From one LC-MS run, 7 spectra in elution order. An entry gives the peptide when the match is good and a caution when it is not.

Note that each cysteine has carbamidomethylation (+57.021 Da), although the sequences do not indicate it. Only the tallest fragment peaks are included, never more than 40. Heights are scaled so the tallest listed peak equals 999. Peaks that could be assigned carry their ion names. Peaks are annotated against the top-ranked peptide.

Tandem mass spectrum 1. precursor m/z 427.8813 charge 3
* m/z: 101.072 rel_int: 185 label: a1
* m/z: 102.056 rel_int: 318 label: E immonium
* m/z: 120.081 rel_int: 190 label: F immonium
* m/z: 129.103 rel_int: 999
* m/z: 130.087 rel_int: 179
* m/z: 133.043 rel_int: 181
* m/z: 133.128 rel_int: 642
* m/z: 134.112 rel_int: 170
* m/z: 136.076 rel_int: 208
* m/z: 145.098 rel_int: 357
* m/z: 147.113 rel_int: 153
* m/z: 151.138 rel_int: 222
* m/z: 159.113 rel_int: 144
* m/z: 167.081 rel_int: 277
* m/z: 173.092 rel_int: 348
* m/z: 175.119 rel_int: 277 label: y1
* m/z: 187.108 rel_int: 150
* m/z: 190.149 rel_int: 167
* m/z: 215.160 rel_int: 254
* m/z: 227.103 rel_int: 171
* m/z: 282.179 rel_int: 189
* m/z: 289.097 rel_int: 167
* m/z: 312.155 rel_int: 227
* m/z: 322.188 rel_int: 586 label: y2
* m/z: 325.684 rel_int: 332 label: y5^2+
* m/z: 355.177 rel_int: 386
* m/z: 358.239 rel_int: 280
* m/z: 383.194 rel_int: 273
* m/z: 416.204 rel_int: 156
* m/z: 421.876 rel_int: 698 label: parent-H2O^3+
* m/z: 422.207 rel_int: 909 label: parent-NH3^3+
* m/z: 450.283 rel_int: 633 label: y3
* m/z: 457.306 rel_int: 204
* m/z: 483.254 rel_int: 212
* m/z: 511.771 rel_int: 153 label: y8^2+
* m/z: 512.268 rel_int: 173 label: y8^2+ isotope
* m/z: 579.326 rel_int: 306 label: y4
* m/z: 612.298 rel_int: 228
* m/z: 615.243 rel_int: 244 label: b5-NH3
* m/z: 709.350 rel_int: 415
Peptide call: QMKEDAEKFR
Confidence: 99%
Residues the ladder does not order: Q1-M2, K3-D5

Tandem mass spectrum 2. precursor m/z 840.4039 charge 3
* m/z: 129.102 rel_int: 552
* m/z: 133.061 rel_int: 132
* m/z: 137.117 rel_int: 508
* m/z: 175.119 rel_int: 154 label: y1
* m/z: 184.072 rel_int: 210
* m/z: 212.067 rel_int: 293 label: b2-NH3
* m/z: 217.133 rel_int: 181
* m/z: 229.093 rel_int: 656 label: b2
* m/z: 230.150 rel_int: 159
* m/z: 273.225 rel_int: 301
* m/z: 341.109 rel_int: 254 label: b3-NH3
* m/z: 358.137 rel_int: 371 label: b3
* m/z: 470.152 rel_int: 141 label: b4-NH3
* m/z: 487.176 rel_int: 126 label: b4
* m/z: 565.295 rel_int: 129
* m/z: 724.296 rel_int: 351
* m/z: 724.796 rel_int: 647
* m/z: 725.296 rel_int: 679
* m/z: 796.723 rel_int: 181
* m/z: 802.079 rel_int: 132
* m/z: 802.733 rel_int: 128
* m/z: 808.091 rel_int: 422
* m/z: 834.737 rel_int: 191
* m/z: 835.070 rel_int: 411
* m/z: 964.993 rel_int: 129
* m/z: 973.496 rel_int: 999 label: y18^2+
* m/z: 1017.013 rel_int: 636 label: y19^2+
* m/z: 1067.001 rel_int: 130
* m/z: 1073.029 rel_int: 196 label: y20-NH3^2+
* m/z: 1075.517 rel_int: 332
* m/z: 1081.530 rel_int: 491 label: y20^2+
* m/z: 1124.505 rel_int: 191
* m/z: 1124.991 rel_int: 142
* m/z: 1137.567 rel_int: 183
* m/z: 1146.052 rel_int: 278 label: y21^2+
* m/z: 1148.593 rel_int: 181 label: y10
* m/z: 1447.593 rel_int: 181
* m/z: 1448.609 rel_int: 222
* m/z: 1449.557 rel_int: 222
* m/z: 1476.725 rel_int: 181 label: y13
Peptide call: NNEESPTATVAEQGEDITSKKDR
Confidence: 90%
Residues the ladder does not order: P6-V10, A11-Q13, G14-D22

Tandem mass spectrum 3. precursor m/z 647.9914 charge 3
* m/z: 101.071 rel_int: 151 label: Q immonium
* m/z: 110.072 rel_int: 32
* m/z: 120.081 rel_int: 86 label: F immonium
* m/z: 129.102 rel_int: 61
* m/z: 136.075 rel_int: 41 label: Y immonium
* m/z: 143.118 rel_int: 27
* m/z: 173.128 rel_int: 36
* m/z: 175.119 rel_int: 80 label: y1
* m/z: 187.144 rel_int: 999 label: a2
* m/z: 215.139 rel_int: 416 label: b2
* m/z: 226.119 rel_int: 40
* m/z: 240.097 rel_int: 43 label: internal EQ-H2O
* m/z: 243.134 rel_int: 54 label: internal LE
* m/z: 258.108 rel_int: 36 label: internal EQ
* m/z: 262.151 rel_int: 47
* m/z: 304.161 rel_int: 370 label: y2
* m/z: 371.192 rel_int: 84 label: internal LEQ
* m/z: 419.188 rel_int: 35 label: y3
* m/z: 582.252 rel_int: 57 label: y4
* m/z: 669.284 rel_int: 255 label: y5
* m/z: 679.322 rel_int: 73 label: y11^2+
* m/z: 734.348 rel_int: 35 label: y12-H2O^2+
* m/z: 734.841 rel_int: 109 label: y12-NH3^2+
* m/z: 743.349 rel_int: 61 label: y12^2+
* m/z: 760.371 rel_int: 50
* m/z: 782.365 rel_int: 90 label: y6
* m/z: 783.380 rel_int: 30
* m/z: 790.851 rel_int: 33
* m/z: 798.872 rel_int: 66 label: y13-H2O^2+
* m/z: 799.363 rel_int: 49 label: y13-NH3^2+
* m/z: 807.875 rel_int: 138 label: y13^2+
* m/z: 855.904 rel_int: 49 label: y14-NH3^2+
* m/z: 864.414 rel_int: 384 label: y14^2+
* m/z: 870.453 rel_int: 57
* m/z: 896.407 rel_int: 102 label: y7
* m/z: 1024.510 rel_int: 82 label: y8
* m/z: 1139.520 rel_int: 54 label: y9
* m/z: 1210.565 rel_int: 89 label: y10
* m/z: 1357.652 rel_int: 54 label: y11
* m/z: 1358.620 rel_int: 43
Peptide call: TLLEQFADKNLSYDER
Confidence: 99%
Residues the ladder does not order: T1-L2

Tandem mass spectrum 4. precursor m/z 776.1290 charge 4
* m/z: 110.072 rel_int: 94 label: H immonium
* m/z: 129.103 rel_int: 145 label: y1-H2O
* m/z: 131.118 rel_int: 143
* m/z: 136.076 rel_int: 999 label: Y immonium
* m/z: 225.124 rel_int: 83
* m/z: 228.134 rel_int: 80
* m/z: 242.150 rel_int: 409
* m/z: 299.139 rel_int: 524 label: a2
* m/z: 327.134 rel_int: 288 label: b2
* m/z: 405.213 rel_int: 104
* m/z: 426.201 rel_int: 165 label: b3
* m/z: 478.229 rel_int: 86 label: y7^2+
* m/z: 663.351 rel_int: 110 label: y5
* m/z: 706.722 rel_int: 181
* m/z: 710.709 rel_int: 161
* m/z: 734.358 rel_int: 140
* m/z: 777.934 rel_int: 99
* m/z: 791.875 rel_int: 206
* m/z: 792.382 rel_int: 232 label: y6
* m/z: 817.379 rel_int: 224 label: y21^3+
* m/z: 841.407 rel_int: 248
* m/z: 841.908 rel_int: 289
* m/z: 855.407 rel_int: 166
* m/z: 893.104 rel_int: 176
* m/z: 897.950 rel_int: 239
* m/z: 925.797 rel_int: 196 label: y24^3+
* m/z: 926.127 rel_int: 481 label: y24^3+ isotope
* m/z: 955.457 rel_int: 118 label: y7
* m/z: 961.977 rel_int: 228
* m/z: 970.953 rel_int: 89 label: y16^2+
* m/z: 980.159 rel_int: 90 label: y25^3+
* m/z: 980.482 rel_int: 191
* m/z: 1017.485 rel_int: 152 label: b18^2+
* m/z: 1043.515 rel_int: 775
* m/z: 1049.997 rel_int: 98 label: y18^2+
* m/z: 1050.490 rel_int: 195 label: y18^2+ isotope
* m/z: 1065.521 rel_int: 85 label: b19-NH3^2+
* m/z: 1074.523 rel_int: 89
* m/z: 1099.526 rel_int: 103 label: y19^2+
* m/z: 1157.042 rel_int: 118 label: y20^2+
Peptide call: YYVLLHDVSAGDEQRAESIYEEMKQK
Confidence: 90%
Residues the ladder does not order: S9-A10, G11-S18, E22-K26

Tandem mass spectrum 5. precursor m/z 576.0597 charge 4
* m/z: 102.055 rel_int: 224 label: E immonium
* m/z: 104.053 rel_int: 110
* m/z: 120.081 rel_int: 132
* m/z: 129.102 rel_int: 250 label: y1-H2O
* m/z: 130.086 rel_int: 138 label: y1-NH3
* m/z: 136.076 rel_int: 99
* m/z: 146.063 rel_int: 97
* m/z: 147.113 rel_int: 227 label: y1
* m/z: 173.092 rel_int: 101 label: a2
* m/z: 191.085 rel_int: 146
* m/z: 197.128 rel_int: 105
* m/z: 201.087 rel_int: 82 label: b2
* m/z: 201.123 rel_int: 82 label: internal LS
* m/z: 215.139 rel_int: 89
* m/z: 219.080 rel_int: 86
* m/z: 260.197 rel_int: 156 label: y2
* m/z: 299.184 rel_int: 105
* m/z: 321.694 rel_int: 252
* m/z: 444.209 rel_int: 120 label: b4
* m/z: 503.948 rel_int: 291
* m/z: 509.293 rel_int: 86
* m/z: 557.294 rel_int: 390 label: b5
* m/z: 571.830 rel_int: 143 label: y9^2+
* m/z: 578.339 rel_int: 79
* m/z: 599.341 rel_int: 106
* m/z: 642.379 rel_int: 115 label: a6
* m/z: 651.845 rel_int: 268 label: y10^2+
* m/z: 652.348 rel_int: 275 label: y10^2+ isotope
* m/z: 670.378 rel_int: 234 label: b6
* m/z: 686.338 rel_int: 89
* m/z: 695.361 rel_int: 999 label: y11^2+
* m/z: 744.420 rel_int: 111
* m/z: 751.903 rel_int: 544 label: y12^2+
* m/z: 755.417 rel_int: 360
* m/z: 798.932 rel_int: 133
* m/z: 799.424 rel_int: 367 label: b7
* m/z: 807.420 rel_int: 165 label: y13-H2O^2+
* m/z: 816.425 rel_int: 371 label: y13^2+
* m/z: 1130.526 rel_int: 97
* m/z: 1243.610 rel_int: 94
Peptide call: AEKDLLELSCNELRQELLK
Confidence: 99%
Residues the ladder does not order: A1-E2, K3-D4, N11-L17

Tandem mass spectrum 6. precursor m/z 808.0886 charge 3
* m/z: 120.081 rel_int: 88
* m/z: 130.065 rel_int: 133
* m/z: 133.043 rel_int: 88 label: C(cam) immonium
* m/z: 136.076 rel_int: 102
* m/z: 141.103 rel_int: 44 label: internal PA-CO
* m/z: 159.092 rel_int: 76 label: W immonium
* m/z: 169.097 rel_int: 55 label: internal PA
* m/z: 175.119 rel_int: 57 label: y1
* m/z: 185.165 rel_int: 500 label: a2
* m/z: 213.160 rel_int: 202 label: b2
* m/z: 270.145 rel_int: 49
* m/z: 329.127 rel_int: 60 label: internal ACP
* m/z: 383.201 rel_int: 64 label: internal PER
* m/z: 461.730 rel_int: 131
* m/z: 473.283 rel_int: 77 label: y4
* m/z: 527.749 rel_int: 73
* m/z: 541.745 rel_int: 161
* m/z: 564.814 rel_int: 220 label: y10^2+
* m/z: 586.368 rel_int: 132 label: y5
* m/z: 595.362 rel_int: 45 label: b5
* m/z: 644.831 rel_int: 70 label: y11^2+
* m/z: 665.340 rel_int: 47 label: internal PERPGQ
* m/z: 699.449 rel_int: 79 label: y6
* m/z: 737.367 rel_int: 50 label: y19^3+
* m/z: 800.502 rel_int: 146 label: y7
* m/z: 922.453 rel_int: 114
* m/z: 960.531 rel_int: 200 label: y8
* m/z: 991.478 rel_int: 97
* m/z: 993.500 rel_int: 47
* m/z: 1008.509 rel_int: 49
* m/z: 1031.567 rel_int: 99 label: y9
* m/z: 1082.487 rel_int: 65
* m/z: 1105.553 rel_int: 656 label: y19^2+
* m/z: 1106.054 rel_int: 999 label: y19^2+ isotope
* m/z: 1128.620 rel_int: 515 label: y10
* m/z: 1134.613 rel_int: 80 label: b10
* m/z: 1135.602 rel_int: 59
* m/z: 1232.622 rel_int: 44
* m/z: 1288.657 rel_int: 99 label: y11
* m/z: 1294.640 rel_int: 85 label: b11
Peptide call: VLPERPGQWACPACTLLNALR
Confidence: 99%
Residues the ladder does not order: V1-L2, P3-R5, P6-A10, N18-L20

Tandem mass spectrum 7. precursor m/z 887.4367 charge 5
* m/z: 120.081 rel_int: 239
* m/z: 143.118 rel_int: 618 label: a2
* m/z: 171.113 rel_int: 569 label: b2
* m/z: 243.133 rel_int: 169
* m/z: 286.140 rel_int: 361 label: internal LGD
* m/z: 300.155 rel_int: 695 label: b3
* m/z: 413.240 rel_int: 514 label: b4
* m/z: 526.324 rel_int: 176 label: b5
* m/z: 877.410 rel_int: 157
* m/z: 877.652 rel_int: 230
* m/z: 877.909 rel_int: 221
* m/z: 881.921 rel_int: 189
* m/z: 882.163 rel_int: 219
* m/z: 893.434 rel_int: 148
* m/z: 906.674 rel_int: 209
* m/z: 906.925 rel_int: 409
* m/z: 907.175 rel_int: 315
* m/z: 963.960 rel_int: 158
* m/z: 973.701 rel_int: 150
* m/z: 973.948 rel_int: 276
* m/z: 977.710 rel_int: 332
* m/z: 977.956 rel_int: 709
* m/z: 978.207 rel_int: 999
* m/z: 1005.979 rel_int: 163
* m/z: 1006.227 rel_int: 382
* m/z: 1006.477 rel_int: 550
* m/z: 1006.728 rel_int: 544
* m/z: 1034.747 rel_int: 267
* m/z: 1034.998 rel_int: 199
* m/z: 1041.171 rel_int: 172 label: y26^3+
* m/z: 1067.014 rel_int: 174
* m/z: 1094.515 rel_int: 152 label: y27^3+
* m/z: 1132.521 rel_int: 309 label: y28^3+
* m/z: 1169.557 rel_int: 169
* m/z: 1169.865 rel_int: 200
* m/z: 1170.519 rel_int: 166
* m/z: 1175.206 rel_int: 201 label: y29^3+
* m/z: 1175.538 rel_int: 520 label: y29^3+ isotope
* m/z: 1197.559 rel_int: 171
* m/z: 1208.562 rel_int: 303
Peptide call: AVELLGDIVQNCSLEDSQIEKERDVILREMQENDASMR
Confidence: 60%

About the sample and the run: The analysed material came from Homo sapiens. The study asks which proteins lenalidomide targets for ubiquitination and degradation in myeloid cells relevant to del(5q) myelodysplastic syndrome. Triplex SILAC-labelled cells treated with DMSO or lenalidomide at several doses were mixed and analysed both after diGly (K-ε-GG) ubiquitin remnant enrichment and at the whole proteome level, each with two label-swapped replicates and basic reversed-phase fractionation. Experimental condition: extract: whole proteome; method: triplex SILAC (light/medium/heavy), basic reversed-phase fractionation, Q Exactive; silac mix: light DMSO, medium lenalidomide 1 uM, heavy lenalidomide 10 uM; fraction: 07. Digestion was done with trypsin. Fragmented by HCD.